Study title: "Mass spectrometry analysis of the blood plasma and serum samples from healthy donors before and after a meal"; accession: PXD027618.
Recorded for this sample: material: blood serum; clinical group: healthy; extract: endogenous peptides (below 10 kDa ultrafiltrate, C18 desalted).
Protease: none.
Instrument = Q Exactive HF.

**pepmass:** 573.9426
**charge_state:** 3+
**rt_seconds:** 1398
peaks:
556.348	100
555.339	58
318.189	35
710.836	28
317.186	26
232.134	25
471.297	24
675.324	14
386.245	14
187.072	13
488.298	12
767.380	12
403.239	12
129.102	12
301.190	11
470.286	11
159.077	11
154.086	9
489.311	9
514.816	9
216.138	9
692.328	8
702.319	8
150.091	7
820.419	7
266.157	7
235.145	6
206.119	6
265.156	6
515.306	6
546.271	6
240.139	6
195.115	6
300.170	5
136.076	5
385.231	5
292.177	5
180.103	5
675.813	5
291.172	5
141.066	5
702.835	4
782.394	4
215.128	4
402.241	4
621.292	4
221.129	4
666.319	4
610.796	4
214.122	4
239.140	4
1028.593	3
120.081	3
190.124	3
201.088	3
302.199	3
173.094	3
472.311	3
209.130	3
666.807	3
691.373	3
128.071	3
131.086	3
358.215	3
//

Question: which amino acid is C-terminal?
It is asparagine (N).

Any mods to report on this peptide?
None.

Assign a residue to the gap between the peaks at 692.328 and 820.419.
gap=128.091; residue=lysine (K); residue mass=128.095

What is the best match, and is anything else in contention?
1. GEIAEEAAEKATSRGSN, 0.99

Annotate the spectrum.
mz,ion
710.836,y(14)++
675.324,y(13)++
187.072,b(2)+
767.380,y(15)++
159.077,a(2)+
692.328,y(7)+
702.319,y(14)-NH3++
820.419,y(8)+
546.271,y(11)++
621.292,y(6)+
666.319,y(13)-H2O++
610.796,y(12)++
666.807,y(13)-NH3++

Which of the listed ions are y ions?
y6, y7, y8, y11, y12, y13, y14 and y15.

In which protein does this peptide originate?
Caveolae-associated protein 2 (CAVIN2, O95810), residues 349 to 365.

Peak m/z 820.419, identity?
The ion y(8)+ accounts for m/z 820.419: the last 8 residues (KATSRGSN), charge 1+.